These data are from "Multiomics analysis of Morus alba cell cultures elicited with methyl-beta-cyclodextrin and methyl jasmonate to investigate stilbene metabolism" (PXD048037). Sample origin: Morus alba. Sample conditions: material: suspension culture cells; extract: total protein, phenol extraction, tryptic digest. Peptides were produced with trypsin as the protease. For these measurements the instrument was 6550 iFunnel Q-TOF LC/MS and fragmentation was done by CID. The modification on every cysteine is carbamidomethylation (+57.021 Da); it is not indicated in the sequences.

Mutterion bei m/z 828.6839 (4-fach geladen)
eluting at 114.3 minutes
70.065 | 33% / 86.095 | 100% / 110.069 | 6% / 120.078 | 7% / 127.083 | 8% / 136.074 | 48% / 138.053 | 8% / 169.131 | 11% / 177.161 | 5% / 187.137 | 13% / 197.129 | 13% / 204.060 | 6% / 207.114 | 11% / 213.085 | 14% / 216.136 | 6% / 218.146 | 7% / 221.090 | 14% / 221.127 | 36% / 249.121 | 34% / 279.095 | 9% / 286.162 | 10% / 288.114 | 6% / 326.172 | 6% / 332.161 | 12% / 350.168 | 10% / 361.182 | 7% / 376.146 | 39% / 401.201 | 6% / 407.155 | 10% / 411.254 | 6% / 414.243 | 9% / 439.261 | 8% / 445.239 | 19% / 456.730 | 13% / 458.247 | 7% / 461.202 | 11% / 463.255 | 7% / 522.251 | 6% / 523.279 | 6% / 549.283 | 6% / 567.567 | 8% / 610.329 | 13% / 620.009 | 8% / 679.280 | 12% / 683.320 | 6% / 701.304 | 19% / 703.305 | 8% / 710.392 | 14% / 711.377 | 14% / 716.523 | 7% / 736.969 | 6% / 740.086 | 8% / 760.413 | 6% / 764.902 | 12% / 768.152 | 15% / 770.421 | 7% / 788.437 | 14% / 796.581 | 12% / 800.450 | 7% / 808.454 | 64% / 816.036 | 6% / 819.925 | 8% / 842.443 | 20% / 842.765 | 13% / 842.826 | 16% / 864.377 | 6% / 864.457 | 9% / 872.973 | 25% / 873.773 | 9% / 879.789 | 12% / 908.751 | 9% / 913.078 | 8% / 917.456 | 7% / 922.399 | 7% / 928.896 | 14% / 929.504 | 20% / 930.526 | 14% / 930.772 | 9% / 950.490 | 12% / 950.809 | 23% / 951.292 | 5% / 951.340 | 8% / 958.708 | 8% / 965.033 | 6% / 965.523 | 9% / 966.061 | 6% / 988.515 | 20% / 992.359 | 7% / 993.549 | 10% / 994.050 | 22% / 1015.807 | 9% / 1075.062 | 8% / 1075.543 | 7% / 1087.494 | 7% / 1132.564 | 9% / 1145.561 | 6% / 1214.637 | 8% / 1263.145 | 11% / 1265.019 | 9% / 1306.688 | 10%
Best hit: TFTLPDLPYDYGALEPVISAEIMLLHHQK
How sure: high, 99%
Formula: C154H235N35O44S | Theoretical neutral mass: 3310.6948 Da | Error: +3.5 ppm | Bonds covered: 15 of 28 | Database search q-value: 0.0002 | Stretches of unproven order: T1-F2, P5-D6, L7-Y9, P16-V17, A20-L25, H26-K29
Peak annotations:
y4 549.283
y10++ 610.329
y11 1306.688
y12++ 710.392
y14++ 808.454
y15++ 872.973
y16++ 929.504
y16+++ 620.009
y17++ 965.033
y18++ 993.549
y19++ 1075.062
y20++ 1132.564
y23+++ 879.789
y25+++ 950.490
b2 249.121
b3 350.168
b4 463.255
y15-NH3++ 864.457
b3-H2O 332.161
b4-H2O 445.239
b7-H2O 770.421
b10-H2O 1145.561
a2 221.127
internal-PV-CO 169.131
internal-PV 197.129
internal-PD 213.085
internal-YG 221.090
internal-YD 279.095
internal-PYD 376.146
internal-ISAE 401.201
internal-DYGA 407.155
imm. P 70.065
imm. L/I 86.095
imm. H 110.069
imm. F 120.078
imm. Y 136.074
y18++ isotope 994.050